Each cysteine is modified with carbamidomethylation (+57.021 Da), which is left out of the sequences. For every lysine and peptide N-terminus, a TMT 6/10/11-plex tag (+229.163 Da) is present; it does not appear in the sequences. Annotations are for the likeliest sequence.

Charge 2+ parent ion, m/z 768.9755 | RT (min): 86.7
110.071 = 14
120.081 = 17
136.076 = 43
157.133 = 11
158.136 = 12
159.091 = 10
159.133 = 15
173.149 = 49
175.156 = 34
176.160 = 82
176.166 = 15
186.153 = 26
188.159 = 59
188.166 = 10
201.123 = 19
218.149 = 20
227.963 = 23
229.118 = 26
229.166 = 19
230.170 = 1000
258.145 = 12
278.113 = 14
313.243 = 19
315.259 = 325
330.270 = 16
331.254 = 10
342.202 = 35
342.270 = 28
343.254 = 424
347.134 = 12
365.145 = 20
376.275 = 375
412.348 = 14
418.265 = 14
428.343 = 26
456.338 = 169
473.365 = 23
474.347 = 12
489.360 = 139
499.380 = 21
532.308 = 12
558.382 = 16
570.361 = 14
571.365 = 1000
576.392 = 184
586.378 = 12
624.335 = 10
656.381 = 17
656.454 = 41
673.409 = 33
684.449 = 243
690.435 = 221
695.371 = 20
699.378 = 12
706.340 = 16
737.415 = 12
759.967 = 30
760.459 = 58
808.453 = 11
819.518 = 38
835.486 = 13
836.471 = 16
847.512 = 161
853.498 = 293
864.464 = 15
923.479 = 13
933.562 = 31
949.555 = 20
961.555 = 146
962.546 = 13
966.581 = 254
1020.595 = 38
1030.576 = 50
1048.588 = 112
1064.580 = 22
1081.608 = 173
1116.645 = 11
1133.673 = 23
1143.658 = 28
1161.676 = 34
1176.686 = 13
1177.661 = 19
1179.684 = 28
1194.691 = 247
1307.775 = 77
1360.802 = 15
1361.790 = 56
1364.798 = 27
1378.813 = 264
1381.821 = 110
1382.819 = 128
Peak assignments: 376.275 y1 +K, 489.360 y2 +L, 576.392 y3 +S, 690.435 y4 +N, 853.498 y5 +Y, 966.581 y6 +I, 1081.608 y7 +D, 1194.691 y8 +L, 343.254 b1 +I, 456.338 b2 +L, 571.365 b3 +D, 684.449 b4 +I, 847.512 b5 +Y, 961.555 b6 +N, 1048.588 b7 +S, 1161.676 b8 +L, 558.382 y3-H2O, 673.409 y4-NH3, 835.486 y5-H2O, 836.471 y5-NH3, 949.555 y6-NH3, 1064.580 y7-NH3, 532.308 y7-H2O++, 1176.686 y8-H2O, 1177.661 y8-NH3, 1030.576 b7-H2O, 1143.658 b8-H2O, 315.259 a1, 428.343 a2, 656.454 a4, 819.518 a5, 933.562 a6, 1020.595 a7, 1133.673 a8, 759.967 parent-H2O++, 760.459 parent-NH3++, 201.123 int(SL), 229.118 int(LD), 278.113 int(YN), 342.202 int(LDI), 347.134 int(YNS-H2O), 365.145 int(YNS), 136.076 imm Y, 230.170 cleaved tag
Peptide call: ILDIYNSLK
Probability: 0.99
Mods: only the fixed ones | Chemical formula: C66[13C]8H123N13[15N]2O19 | Theoretical neutral mass: 1535.9329 Da | Mass error: +2.3 ppm | Matched intensity: 81% | Backbone bonds with an ion: 8 of 8 | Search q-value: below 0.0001 | Neutral mass: 1535.936 Da

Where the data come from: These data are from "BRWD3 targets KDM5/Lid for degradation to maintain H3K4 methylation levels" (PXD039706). The sample under study is from Drosophila melanogaster. Experimental condition: material: embryos; time: 18-24 h after egg laying; extract: anti-HA immunoprecipitation; mixed conditions: BRWD3-HA IP and Oregon-R control IP, 3 replicates each. Proteins were digested with trypsin. How were the spectra acquired? On Orbitrap Fusion, using HCD.